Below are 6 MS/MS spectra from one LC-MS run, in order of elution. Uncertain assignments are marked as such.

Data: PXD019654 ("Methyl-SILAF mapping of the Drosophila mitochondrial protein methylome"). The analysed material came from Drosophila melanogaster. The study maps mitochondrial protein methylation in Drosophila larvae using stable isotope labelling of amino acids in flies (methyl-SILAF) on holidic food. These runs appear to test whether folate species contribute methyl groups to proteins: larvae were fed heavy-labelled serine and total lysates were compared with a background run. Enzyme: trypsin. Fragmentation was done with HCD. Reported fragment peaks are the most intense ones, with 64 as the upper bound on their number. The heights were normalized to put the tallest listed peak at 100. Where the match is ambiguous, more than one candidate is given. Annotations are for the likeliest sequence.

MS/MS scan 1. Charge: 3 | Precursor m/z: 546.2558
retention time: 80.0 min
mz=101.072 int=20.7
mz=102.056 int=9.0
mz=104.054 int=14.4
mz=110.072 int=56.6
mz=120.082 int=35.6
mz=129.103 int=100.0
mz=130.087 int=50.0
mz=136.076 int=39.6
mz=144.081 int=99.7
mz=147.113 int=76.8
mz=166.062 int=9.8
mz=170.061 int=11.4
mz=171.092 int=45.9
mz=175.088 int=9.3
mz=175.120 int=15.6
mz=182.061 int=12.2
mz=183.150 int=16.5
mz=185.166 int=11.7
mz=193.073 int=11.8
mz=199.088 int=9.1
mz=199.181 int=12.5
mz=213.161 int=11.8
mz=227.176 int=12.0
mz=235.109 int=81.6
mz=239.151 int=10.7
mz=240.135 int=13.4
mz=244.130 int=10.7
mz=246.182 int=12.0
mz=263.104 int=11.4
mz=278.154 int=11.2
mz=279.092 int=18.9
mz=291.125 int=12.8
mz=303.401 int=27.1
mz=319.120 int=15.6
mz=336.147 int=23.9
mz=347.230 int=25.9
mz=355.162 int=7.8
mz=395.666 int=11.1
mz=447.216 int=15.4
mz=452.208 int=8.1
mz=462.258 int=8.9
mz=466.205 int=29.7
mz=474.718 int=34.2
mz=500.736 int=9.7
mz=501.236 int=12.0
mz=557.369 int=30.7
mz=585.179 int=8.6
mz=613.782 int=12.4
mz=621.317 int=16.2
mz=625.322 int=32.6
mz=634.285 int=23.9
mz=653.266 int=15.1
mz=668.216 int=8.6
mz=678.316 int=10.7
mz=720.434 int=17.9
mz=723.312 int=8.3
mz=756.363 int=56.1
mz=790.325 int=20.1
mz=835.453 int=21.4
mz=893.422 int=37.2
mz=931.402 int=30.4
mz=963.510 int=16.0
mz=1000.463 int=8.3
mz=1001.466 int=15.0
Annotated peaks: y1 +K = 147.113; y2 +M = 278.154; y5 +DEM = 653.266; y6 +H = 790.325; y6^2 = 395.666; y7^2 +L = 452.208; y8 +P = 1000.463; y8^2 = 500.736; b2 +DF = 263.104; b5 +QKD = 634.285; y1-H2O = 129.103; y1-NH3 = 130.087; y10-NH3^2 = 613.782; a2 = 235.109; PLHDEM internal = 723.312; imm(Q) = 101.072; imm(E) = 102.056; imm(M) = 104.054; imm(H) = 110.072; imm(F) = 120.082; y8^2 isotope = 501.236; y8 isotope = 1001.466
Sequence: DFQKDPLHDEMMK picked at isotope +3 (99%)

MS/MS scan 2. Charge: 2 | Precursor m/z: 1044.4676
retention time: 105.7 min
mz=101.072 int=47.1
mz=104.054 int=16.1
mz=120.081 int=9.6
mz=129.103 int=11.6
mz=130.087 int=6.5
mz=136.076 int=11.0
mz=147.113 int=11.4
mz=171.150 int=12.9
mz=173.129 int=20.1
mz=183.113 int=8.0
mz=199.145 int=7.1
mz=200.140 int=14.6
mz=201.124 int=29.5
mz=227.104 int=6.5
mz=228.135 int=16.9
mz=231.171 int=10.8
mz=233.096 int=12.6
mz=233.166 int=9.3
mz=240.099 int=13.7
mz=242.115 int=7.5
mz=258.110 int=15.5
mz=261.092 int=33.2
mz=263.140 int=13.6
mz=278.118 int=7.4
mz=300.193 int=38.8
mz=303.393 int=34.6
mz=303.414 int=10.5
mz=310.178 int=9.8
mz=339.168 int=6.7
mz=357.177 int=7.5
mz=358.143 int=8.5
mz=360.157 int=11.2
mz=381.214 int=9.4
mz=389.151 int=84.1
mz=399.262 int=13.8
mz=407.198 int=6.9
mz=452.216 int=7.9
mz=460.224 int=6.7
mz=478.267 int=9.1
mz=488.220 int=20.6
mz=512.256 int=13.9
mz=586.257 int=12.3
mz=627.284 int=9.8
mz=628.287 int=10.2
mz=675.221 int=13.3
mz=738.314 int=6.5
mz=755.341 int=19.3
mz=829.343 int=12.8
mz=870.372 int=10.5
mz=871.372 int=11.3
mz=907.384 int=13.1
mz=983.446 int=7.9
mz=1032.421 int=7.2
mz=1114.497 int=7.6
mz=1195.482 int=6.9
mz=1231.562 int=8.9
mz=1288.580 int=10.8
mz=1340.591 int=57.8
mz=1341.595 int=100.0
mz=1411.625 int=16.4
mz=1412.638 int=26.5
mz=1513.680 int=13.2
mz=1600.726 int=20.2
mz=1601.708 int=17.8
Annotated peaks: y1 +K = 147.113; y2 +Y = 310.178; y3 +A = 381.214; y4 +M = 512.256; y5 +D = 627.284; y6 +Q = 755.341; y7 +D = 870.372; y8 +L = 983.446; y9 +M = 1114.497; y11 +PE = 1340.591; y12 +A = 1411.625; b2 +ME = 261.092; b3 +Q = 389.151; b4 +V = 488.220; y1-H2O = 129.103; y1-NH3 = 130.087; y6-NH3 = 738.314; a2 = 233.096; a4 = 460.224; EQV-H2O internal = 339.168; EQV internal = 357.177; PEM internal = 358.143; MLD internal = 360.157; PEMLD internal = 586.257; imm(Q) = 101.072; imm(M) = 104.054; imm(Y) = 136.076; y5 isotope = 628.287; y7 isotope = 871.372; y11 isotope = 1341.595; y12 isotope = 1412.638
Sequence: MEQVSTAPEMLDQDMAYK picked at isotope +1 (99%)

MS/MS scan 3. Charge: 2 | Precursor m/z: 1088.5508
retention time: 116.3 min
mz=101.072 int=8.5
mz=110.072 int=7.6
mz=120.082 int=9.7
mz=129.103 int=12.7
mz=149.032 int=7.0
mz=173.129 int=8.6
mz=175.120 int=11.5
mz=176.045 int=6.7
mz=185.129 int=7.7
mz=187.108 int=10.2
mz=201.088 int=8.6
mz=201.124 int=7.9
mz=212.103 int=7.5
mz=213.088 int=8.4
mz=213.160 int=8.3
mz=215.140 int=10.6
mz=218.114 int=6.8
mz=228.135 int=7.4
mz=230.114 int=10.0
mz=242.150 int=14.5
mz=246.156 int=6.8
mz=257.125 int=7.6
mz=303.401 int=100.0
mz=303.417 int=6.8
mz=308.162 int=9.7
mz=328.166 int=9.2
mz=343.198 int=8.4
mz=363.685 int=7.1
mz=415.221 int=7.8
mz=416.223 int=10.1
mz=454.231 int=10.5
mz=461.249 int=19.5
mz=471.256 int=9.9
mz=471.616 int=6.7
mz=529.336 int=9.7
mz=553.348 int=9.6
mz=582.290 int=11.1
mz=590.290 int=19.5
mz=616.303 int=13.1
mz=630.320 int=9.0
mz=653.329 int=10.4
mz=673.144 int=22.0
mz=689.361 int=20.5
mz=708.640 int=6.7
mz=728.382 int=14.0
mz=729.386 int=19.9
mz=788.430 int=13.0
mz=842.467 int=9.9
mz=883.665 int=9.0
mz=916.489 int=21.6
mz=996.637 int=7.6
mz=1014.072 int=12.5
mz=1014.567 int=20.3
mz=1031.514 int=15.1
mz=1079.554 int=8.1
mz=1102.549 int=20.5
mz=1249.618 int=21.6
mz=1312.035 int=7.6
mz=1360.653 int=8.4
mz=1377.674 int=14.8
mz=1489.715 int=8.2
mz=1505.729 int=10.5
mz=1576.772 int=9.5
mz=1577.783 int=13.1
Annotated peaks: y1 +R = 175.120; y2 +A = 246.156; y4 +TN = 461.249; y5 +E = 590.290; y6 +V = 689.361; y7 +V = 788.430; y8 +Q = 916.489; y9 +D = 1031.514; y10 +A = 1102.549; y11 +F = 1249.618; y12 +Q = 1377.674; y13 +Q = 1505.729; y14 +A = 1576.772; b2 +QT = 230.114; b3 +L = 343.198; b4 +Q = 471.256; y11-H2O^2 = 616.303; y12-NH3 = 1360.653; b2-H2O = 212.103; b2-NH3 = 213.088; b4-NH3 = 454.231; b5-NH3 = 582.290; b6-NH3 = 653.329; a1 = 101.072; TL internal = 215.140; QV internal = 228.135; LQ internal = 242.150; QQ internal = 257.125; imm(F) = 120.082; y14 isotope = 1577.783
Sequence: QTLQQAQQFADQVVETNAR picked at isotope +1 (99%)

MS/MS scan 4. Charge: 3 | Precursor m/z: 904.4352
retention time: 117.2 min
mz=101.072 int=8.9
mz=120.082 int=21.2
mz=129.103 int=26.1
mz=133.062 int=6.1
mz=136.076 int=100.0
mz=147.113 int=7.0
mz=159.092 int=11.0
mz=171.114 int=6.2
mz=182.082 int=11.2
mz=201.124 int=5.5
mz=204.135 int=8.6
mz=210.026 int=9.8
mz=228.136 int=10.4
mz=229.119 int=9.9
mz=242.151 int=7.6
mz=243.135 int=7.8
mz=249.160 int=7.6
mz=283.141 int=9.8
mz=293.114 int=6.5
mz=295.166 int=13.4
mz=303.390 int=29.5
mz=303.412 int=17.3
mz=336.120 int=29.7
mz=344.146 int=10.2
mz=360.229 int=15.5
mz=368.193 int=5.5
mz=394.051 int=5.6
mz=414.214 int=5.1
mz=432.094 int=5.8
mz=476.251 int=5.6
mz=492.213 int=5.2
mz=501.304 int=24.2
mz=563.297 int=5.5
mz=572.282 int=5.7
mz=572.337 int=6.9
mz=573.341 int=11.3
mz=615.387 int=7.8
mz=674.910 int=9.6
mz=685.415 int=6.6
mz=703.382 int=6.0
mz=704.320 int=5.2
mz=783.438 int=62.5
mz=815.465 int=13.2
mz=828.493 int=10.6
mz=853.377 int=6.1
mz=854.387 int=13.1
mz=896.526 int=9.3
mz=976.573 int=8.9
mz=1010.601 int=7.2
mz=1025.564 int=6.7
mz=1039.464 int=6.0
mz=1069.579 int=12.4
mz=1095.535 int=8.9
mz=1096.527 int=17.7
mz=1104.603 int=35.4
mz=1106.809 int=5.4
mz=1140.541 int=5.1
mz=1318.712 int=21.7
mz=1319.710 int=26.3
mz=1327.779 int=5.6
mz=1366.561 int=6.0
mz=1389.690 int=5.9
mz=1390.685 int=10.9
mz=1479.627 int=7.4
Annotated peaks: y1 +K = 147.113; y2 +G = 204.135; y5 +PSI = 501.304; y8 +PAN = 783.438; y9 +I = 896.526; y10 +E = 1025.564; b3 +GDY = 336.120; y1-H2O = 129.103; y5-H2O^2 = 242.151; b18-H2O^2 = 1039.464; PAN internal = 283.141; imm(F) = 120.082; imm(Y) = 136.076
Sequence: GDYIGEDYFGNKYYEIPANPSIGK picked at isotope +1 (90%)

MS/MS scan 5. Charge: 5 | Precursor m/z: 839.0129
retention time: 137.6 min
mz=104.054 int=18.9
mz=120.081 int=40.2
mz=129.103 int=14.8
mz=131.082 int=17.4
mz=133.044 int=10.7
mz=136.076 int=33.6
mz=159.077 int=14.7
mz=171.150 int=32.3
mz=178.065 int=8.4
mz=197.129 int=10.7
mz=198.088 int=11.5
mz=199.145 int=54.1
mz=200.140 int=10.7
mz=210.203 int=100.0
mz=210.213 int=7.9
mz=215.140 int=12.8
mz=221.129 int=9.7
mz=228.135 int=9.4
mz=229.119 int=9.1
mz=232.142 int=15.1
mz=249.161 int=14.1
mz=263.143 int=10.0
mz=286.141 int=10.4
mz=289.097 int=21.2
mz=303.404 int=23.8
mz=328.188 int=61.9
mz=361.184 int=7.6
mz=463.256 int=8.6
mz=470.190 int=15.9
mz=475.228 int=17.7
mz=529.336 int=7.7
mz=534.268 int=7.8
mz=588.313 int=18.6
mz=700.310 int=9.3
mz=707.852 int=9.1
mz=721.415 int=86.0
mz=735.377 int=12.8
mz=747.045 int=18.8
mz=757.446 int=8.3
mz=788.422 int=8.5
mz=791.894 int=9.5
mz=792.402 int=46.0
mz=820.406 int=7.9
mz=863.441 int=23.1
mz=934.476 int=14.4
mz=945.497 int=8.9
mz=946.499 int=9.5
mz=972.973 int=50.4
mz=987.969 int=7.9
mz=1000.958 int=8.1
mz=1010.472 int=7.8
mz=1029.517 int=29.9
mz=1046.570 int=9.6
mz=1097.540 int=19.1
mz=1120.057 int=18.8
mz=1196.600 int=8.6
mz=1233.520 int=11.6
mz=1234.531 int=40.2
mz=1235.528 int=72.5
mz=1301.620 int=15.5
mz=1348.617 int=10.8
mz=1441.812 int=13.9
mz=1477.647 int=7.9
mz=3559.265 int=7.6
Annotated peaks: y2 +GR = 232.142; y3 +E = 361.184; y4 +N = 475.228; y5 +L = 588.313; y6 +F = 735.377; y7 +G = 792.402; y8 +A = 863.441; y9 +A = 934.476; y10 +Y = 1097.540; y14^2 = 791.894; y15^2 +G = 820.406; y18^2 +GTF = 972.973; y19^2 +L = 1029.517; b2 +AS = 159.077; b3-H2O = 198.088; b7-H2O = 700.310; b18-H2O^2 = 1000.958; a2 = 131.082; PEEN internal = 470.190; imm(F) = 120.081; imm(C(cam)) = 133.044; imm(Y) = 136.076
Sequence: ASGTC(+57.02)QLTFDNVRVPEENILGTFGHGYKYAAGFLNEGR picked at isotope +2 (30%); alternatively ASGTC(+57.02)QLTFDN(+0.98)VRVPEENILGTFGHGYKYAAGFLNEGR picked at isotope +1 (30%); alternatively ASGTC(+57.02)QLTFDNVRVPEEN(+0.98)ILGTFGHGYKYAAGFLNEGR picked at isotope +1 (25%)
Either deamidation, or the instrument picked a heavier isotope.

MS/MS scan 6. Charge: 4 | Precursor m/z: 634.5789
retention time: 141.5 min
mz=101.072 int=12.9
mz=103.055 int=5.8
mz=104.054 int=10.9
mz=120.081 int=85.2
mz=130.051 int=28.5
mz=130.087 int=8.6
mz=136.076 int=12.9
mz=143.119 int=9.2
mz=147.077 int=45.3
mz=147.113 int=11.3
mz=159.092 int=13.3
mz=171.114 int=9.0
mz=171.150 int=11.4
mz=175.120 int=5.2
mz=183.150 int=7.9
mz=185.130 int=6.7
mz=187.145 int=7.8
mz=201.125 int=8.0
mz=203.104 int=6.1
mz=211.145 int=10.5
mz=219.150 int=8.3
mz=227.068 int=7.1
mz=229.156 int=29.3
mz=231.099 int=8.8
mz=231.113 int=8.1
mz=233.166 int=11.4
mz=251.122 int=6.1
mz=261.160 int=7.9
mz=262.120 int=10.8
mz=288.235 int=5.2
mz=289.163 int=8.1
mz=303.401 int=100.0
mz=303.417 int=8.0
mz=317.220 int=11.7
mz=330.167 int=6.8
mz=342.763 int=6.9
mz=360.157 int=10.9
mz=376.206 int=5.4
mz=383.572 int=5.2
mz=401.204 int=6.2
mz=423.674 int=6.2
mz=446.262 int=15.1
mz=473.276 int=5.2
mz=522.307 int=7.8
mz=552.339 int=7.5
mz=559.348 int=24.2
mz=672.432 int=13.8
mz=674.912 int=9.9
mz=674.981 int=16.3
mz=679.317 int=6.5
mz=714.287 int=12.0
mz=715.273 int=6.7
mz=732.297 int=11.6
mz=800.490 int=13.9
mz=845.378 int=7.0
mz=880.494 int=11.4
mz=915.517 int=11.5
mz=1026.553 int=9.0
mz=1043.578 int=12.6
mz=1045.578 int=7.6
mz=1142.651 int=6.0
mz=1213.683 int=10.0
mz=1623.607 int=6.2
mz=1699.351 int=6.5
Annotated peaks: y1 +K = 147.113; y3 +GL = 317.220; y4 +E = 446.262; y5 +L = 559.348; y6 +L = 672.432; y7 +Q = 800.490; y8 +D = 915.517; y9 +Q = 1043.578; y10 +V = 1142.651; y11 +A = 1213.683; b6 = 732.297; b7 +L = 845.378; y1-NH3 = 130.087; y9-NH3 = 1026.553; b6-H2O = 714.287; b6-NH3 = 715.273; TEV internal = 330.167; TEVA internal = 401.204; imm(Q) = 101.072; imm(F) = 120.081; imm(W) = 159.092
Sequence: WNTDNTLFTEVAVQDQLLEGLK picked at isotope +1 (99%)